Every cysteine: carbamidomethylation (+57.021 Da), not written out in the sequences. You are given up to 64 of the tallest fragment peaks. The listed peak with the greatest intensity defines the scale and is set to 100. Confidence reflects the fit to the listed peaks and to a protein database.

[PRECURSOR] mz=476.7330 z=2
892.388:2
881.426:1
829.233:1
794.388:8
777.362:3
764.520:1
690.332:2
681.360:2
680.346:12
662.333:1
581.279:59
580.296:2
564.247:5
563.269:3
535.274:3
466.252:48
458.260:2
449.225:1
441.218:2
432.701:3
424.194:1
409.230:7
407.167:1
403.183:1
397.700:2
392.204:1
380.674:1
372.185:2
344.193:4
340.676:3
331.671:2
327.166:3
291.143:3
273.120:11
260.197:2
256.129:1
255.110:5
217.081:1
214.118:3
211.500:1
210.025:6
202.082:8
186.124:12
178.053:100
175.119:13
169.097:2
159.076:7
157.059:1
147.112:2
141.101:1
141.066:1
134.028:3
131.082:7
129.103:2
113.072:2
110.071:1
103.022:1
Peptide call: ASNVN[Deamidated]GPHR - secure, 99%
Modified residues: deamidation on N5 | Elemental formula: C38H61N15O14 | Calculated monoisotopic mass: 951.4522 Da | Cleavages seen: 7 of 8 | Neutral mass: 951.451 Da
Explained peaks: y1 (175.119) | y3 (409.230) | y4 (466.252) | y5 (581.279) | y5(2+) (291.143) | y6 (680.346) | y6(2+) (340.676) | y7 (794.388) | y7(2+) (397.700) | y8 (881.426) | y8(2+) (441.218) | b2 (159.076) | b3 (273.120) | b4 (372.185) | y3-NH3 (392.204) | y4-NH3 (449.225) | y5-NH3 (564.247) | y7-NH3 (777.362) | y8-NH3(2+) (432.701) | b2-H2O (141.066) | b3-H2O (255.110) | b8-H2O(2+) (380.674) | a2 (131.082) | a4 (344.193) | int(NV-CO) (186.124) | int(SN) (202.082) | int(NV) (214.118) | int(N[Deamidated]GPH) (407.167) | immonium H (110.071)

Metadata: Protein cleavage by trypsin. The spectra come from Q Exactive, and fragmentation was by HCD.